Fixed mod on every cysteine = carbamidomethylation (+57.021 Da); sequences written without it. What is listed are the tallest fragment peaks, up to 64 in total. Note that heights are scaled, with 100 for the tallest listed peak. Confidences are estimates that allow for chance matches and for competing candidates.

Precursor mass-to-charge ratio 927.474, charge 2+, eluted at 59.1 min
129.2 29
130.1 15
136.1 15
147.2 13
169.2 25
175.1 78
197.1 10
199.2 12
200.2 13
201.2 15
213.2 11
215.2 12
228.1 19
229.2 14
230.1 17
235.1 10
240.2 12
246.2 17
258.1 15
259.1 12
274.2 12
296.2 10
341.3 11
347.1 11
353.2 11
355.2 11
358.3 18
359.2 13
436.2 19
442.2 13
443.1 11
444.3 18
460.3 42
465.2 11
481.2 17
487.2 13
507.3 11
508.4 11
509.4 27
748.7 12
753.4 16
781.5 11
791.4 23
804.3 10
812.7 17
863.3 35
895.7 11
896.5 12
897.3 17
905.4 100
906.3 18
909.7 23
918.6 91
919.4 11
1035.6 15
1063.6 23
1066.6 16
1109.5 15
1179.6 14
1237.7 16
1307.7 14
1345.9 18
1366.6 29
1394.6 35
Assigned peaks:
y1+ +R: 175.1
y2+ +A: 246.2
y3+ +T: 347.1
y4+ +L: 460.3
y7+ +MAE: 791.4
y12+: 1345.9
y15++ +TQE(+21.98): 863.3
b2+ +KT: 230.1
b3+ +Q: 358.3
b4+ +E(+21.98): 509.4
b9+: 1063.6
b12+ +MAE: 1394.6
y2-H2O+: 228.1
b2-NH3+: 213.2
b3-NH3+: 341.3
a4+: 481.2
parent-H2O++: 918.6
Suggested sequence: KTQEQLALEMAELTAR with a sodium ion in place of a proton (+21.982 Da) (unlocalised)
Chance of being right: 90%
Organism: Homo sapiens

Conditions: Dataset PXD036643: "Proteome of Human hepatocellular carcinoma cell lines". Sample: Homo sapiens. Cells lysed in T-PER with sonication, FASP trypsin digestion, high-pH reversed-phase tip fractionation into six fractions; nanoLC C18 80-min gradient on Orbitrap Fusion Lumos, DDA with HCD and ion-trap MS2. The sample: run type: fraction series; strain: HCCLM3; material: cultured cells; health: hepatocellular carcinoma; medium: DMEM with 10% fetal bovine serum; extract: whole-cell lysate tryptic peptides, high-pH reversed-phase fractionated; fraction: 3. Digestion: trypsin. Ions fragmented via HCD. Fragment masses are of low resolution, good to about 0.5 m/z.